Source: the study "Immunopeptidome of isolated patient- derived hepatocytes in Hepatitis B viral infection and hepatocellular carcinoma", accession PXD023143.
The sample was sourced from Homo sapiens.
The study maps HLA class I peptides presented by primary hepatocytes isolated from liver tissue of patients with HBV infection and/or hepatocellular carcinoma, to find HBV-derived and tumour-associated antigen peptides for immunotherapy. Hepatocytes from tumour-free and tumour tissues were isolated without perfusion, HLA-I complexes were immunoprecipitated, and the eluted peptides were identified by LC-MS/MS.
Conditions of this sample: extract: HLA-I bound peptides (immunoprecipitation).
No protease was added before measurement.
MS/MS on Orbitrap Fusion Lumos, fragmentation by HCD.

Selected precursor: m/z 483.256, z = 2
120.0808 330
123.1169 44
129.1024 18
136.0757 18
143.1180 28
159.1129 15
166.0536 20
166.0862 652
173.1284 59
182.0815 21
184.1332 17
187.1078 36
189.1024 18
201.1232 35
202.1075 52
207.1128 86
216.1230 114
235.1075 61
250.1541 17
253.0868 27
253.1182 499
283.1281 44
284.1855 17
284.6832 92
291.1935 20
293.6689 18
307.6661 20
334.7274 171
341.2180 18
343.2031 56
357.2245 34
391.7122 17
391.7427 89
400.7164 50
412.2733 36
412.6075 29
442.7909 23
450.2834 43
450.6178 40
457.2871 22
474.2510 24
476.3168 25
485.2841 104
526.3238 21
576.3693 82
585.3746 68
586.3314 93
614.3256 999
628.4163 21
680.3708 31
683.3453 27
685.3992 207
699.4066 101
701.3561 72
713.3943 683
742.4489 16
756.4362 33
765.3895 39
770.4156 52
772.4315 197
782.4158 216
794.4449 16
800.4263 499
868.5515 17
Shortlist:
1. SIRGAEVSF (0.99)
PTMs: none | Intensity explained: 74% | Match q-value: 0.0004 | Protein: Reelin (RELN, P78509) | Protein positions: 728-736 | Species: Homo sapiens | Neutral mass: 964.497 Da | Residues whose order the peaks leave open: S1-I2, G4-A5
Peak assignments:
y1	166.0862
y2	253.1182
y7	765.3895
b2	201.1232
b3	357.2245
b5	485.2841
b6	614.3256
b6++	307.6661
b7	713.3943
b8	800.4263
b8++	400.7164
y2-H2O	235.1075
b8-H2O	782.4158
b8-H2O++	391.7122
a2	173.1284
a5	457.2871
a6	586.3314
a7	685.3992
a8	772.4315
precursor-H2O++	474.2510
int VS-CO	159.1129
int VS	187.1078
imm(F)	120.0808